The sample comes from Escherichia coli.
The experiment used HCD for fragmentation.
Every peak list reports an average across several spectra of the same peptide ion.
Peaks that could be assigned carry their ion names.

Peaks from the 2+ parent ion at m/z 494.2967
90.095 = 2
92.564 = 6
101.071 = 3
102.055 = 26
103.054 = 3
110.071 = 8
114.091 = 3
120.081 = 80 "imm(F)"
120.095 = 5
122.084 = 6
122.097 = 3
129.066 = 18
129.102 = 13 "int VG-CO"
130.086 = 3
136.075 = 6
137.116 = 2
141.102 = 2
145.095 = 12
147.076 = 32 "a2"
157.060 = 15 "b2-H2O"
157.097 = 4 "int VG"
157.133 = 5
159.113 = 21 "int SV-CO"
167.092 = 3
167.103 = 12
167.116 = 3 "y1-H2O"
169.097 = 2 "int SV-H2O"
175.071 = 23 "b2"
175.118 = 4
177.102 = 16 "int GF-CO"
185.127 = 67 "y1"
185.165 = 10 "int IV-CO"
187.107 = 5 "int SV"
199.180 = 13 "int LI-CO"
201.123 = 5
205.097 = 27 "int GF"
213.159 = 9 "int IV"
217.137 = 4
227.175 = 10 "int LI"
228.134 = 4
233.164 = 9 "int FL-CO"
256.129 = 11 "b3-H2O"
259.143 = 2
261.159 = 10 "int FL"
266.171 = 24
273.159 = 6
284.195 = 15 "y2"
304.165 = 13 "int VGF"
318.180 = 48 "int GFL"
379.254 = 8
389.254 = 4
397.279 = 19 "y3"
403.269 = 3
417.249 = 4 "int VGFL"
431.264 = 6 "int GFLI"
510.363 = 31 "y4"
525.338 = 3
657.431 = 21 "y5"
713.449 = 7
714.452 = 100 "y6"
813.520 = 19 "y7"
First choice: SSVGFLIVR(+10.01), probability 99%
Mods: a heavy SILAC label on R9
Chemical formula: C39[13C]6H76N8[15N]4O12
Monoisotopic mass: 986.5788 Da
Bonds covered: 7 of 8
Protein match: Periplasmic chaperone PpiD (ppiD, P0ADY1)